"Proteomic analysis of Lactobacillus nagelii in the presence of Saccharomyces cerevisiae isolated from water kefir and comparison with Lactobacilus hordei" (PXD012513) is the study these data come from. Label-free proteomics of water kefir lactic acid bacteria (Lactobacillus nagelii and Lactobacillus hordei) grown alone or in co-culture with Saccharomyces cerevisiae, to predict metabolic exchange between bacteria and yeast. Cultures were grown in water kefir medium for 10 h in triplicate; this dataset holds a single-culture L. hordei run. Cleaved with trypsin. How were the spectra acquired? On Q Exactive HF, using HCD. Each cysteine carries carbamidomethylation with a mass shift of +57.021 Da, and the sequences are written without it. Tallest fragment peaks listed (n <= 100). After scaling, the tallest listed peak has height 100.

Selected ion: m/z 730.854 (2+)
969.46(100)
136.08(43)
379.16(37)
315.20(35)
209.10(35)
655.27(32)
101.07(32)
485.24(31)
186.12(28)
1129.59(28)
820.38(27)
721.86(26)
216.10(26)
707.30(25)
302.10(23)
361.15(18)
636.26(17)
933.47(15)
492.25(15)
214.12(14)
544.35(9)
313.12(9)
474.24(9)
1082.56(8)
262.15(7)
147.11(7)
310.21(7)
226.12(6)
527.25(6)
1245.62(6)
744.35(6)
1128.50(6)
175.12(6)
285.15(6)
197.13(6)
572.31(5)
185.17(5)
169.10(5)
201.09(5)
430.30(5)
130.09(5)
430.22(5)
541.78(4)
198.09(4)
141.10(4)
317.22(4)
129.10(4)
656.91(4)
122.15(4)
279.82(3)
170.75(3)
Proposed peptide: QSYLPQGDAADPAK (0.99)
Chemical formula: C63H97N17O23; Intensity explained: 57%; Bonds covered: 8 of 13; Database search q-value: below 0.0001; Protein: Glucosamine-6-phosphate deaminase (nagB, A0A3S6QMI4); Taxon: Liquorilactobacillus hordei; Neutral mass: 1459.693 Da; Order not shown by the fragments: Q1-S2, P5-Q6, G7-D8, P12-A13
Peak labels: 101.07: a1; 129.10: y1-H2O; 130.09: y1-NH3; 136.08: imm Y; 141.10: PA-CO internal; 147.11: y1; 169.10: PA internal; 198.09: b2-H2O; 216.10: b2; 226.12: PQ internal; 315.20: y3; 361.15: b3-H2O; 379.16: b3; 430.22: y4; 474.24: b4-H2O; 485.24: y10^2; 492.25: b4; 541.78: y11^2; 572.31: y6; 721.86: prec-H2O^2; 744.35: y8; 969.46: y10; 1082.56: y11; 1128.50: b11-H2O; 1245.62: y12